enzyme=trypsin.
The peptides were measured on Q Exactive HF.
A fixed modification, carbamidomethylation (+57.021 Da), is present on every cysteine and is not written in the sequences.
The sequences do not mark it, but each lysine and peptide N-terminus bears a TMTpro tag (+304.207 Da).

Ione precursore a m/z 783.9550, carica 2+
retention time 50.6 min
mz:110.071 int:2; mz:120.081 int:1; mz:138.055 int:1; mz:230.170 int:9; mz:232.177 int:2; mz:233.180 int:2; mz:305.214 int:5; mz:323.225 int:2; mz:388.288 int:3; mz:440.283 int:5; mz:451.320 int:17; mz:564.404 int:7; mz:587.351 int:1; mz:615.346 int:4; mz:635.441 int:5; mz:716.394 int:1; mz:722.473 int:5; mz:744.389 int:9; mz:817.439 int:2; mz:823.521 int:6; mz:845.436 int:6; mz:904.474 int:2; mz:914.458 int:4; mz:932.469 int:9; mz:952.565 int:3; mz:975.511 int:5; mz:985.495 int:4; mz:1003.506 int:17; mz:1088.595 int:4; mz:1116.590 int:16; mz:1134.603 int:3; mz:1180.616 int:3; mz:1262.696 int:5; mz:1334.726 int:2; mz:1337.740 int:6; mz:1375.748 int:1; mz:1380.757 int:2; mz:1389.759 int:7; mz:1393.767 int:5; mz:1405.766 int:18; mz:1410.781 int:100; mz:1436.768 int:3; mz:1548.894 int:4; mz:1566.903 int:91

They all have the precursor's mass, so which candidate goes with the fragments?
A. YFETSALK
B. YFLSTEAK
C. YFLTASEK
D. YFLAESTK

Answer: A

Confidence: 0.99
Fragment matches: 120.08 [imm. F] | 305.21 [tag ion] | 440.28 [a1] | 451.32 [y1] | 564.40 [y2] | 587.35 [a2] | 615.35 [b2] | 635.44 [y3] | 716.39 [a3] | 722.47 [y4] | 744.39 [b3] | 817.44 [a4] | 823.52 [y5] | 845.44 [b4] | 904.47 [a5] | 914.46 [b5-H2O] | 932.47 [b5] | 952.57 [y6] | 975.51 [a6] | 985.50 [b6-H2O] | 1003.51 [b6] | 1088.60 [a7] | 1116.59 [b7] | 1566.90 [precursor]